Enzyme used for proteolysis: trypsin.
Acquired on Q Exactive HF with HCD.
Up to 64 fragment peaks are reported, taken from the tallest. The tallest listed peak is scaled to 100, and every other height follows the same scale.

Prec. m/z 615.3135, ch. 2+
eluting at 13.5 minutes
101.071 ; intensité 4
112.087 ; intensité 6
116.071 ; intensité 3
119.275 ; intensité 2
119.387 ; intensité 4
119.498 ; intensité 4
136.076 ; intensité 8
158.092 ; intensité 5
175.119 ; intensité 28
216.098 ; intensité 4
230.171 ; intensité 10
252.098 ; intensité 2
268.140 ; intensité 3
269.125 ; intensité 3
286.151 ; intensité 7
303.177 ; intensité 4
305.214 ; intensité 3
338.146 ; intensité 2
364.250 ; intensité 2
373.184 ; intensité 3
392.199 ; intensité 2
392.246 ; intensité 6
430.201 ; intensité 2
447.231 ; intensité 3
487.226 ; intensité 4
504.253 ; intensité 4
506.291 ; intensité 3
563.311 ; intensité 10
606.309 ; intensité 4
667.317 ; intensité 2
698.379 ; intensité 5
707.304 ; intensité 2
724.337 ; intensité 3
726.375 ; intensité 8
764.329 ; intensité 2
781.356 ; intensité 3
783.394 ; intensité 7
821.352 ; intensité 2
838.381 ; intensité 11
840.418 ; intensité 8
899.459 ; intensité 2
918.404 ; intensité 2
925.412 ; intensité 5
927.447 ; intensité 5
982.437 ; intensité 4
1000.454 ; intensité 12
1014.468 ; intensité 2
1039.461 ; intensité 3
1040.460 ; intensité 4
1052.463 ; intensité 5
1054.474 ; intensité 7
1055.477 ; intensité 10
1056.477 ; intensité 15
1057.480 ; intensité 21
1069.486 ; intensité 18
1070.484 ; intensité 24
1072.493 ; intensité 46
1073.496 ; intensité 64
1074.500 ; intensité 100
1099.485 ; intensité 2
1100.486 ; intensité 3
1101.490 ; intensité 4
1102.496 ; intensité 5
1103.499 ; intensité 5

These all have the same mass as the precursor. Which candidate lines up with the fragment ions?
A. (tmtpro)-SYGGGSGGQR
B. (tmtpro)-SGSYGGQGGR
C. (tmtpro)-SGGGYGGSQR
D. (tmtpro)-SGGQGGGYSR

Candidate C.

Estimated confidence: confident, 99%
Identified fragments:
m/z 101.071: immonium Q
m/z 112.087: immonium R-NH3
m/z 136.076: immonium Y
m/z 158.092: y1-NH3+
m/z 175.119: y1+
m/z 286.151: y2-NH3+
m/z 303.177: y2+
m/z 305.214: tag ion
m/z 364.250: a1+
m/z 373.184: y3-NH3+
m/z 392.246: b1+
m/z 430.201: y4-NH3+
m/z 447.231: y4+
m/z 487.226: y5-NH3+
m/z 504.253: y5+
m/z 506.291: b3+
m/z 563.311: b4+
m/z 606.309: precursor-H2O++
m/z 667.317: y6+
m/z 698.379: a5+
m/z 724.337: y7+
m/z 726.375: b5+
m/z 764.329: y8-NH3+
m/z 781.356: y8+
m/z 783.394: b6+
m/z 821.352: y9-NH3+
m/z 838.381: y9+
m/z 840.418: b7+
m/z 899.459: a8+
m/z 927.447: b8+